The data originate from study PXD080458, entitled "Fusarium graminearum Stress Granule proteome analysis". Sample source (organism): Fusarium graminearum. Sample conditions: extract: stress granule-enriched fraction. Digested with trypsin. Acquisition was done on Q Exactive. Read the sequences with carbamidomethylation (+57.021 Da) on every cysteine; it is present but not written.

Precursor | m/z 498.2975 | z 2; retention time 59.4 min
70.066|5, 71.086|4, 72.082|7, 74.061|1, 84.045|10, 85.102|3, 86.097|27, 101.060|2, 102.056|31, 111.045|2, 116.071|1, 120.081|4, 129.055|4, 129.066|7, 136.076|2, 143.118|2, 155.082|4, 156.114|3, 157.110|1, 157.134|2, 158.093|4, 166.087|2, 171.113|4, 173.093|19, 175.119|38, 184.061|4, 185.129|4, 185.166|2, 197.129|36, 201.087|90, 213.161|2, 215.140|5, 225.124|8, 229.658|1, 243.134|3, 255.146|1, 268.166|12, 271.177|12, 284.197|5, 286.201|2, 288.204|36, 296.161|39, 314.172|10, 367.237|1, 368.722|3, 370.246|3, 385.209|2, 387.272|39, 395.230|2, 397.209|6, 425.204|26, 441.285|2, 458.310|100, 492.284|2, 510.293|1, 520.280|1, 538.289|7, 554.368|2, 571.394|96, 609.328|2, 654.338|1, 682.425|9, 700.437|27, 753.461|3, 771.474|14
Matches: {"(pyro)-QIAELAVLR": "99%"}
Calculated monoisotopic mass: 994.5811 Da
Precursor mass error: -0.7 ppm
Share of listed intensity explained: 93%
Bonds covered: 7 of 8
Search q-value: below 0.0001
Observed mass: 994.580 Da
Order not shown by the fragments: Q1-I2
Marked peaks: 72.082 is imm V, 84.045 is a1, 86.097 is imm L/I, 102.056 is imm E, 143.118 is AV-28 internal, 157.110 is y1-18, 157.134 is IA-28 internal, 158.093 is y1-17, 171.113 is AV internal, 173.093 is AE-28 internal, 175.119 is y1, 185.129 is IA internal, 185.166 is VL-28 internal, 197.129 is a2, 201.087 is AE internal, 213.161 is VL internal, 215.140 is EL-28 internal, 225.124 is b2, 229.658 is y4(2+), 243.134 is EL internal, 268.166 is a3, 271.177 is y2-17, 284.197 is LAV internal, 286.201 is y5(2+), 288.204 is y2, 296.161 is b3, 314.172 is IAE internal, 370.246 is y3-17, 385.209 is AELA internal, 387.272 is y3, 397.209 is a4, 425.204 is b4, 441.285 is y4-17, 458.310 is y4, 510.293 is a5, 520.280 is b5-18, 538.289 is b5, 554.368 is y5-17, 571.394 is y5, 609.328 is b6, 682.425 is y6-18, 700.437 is y6, 753.461 is y7-18, 771.474 is y7